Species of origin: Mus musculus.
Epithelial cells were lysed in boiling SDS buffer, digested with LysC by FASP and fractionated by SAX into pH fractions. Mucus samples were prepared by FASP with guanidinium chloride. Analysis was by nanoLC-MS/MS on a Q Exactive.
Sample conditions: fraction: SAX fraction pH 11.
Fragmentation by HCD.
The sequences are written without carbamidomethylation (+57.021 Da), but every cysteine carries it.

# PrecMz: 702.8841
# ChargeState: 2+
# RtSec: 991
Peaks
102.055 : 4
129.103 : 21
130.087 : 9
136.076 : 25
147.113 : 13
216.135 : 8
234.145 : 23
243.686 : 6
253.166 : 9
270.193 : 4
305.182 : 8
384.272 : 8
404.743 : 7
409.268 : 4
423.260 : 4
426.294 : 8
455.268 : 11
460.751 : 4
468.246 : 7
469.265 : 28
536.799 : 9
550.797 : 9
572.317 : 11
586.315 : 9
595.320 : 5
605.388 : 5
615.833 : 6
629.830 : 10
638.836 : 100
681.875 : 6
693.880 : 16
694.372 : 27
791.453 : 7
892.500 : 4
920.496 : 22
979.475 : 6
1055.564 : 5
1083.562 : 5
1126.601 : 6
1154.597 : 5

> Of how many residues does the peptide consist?
Its length is 12 residues.

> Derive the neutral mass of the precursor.
It comes to 1403.754 Da, via (m/z − 1.00728) × 2.

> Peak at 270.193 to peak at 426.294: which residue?
Gap 156.101: arginine (R), residue mass 156.101.

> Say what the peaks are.
147.113 [y1], 234.145 [y2], 305.182 [y3], 468.246 [y4], 979.475 [y9], 270.193 [b2], 426.294 [b3], 404.743 [b7++], 469.265 [b8++], 550.797 [b9++], 586.315 [b10++], 629.830 [b11++], 129.103 [y1-H2O], 130.087 [y1-NH3], 216.135 [y2-H2O], 253.166 [b2-NH3], 409.268 [b3-NH3], 605.388 [b5-NH3], 791.453 [b7-NH3], 920.496 [b8-NH3], 460.751 [b8-NH3++], 1083.562 [b9-NH3], 1154.597 [b10-NH3], 693.880 [parent-H2O++], 694.372 [parent-NH3++], 102.055 [immonium E], 136.076 [immonium Y]

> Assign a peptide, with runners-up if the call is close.
  LRRPVGEEYASK (99%)

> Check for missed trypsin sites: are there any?
1 altogether: after R2.

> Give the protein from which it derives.
Haloacid dehalogenase-like hydrolase domain-containing protein 3 (Hdhd3, Q9CYW4), residues 21 to 32.

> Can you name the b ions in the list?
b2, b3, b7, b8, b9, b10 and b11.